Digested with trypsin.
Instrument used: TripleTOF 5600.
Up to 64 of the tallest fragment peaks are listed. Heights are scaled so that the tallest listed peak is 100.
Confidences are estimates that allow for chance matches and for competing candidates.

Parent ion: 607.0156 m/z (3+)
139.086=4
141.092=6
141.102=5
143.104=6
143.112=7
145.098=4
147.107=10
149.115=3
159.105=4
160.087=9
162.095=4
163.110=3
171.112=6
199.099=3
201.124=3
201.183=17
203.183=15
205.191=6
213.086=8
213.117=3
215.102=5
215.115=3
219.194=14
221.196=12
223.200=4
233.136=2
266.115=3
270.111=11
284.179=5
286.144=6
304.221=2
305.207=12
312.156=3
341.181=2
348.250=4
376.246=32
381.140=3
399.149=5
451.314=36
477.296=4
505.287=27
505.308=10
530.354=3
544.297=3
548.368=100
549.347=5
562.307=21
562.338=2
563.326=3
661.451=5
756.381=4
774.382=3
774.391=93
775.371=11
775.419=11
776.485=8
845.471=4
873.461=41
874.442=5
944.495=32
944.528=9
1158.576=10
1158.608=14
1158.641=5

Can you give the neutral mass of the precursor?
Evaluating 3 × (m/z − 1.00728) gives 1818.025 Da.

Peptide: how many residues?
The peptide has 12 residues.

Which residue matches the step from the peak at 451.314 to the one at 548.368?
The difference is 97.054, which corresponds to proline (P), residue mass 97.053.

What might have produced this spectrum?
[iTRAQ8plex]-AEGPDVAVDLPK[iTRAQ8plex]
Match confidence: confident

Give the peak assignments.
mz,ion
171.112,internal-VA
213.086,internal-PD
215.102,internal-DV
312.156,internal-PDV
348.250,a_1
376.246,b_1
399.149,internal-EGPD
451.314,y_1
477.296,a_2
505.287,b_2
530.354,y_2-H2O
544.297,b_3-H2O
548.368,y_2
562.307,b_3
661.451,y_3
756.381,b_5-H2O
774.391,b_5
776.485,y_4
873.461,b_6
944.495,b_7
1158.608,b_9

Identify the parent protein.
AHNAK nucleoprotein (Ahnak, E9Q616), residues 3217 to 3228.

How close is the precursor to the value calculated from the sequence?
The error is -5.4 ppm relative to the theoretical m/z of 607.0189.

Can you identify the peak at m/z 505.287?
It is b_2 at m/z 505.287: the first 2 residues (AE), charge 1+.

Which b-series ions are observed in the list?
b1, b2, b3, b5, b6, b7 and b9.